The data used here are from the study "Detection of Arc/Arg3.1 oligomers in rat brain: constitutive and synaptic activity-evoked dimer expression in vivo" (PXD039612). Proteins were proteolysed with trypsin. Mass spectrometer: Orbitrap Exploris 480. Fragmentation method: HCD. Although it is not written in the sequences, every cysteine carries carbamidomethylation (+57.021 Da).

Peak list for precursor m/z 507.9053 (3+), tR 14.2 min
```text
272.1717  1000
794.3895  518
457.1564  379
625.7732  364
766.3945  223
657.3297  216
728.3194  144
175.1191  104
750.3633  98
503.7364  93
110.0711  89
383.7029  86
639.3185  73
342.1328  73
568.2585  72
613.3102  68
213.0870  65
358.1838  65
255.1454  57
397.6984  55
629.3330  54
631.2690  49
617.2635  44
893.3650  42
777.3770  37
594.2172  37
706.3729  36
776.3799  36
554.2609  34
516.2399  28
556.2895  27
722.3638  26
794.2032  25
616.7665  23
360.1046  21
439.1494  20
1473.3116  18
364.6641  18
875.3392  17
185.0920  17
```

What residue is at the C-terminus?
That is arginine (R).

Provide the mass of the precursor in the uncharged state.
Subtract 1.00728 from the m/z and multiply the result by 3: 1520.694 Da.

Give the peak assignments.
y1 (175.1191), y2 (272.1717), y4 (516.2399), y5 (631.2690), y6 (728.3194), y6++ (364.6641), b3 (358.1838), b5 (556.2895), b6 (657.3297), b7 (794.3895), b7++ (397.6984), b9++ (503.7364), b10++ (568.2585), b11++ (625.7732), y2-NH3 (255.1454), b6-H2O (639.3185), b7-H2O (776.3799), b11-H2O++ (616.7665), b11-NH3++ (617.2635), a6 (629.3330), a7 (766.3945), internal PD-CO (185.0920), internal PD (213.0870), internal DED (360.1046), internal PDED (457.1564), Imm-H (110.0711)

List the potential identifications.
#1 NSRPTTHPDEDPR [secure, 99%]

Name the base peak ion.
The ion y2 gives the peak at m/z 272.1717; it corresponds to the last 2 residues (PR), charge 1+.

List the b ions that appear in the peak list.
b3, b5, b6, b7, b9, b10 and b11.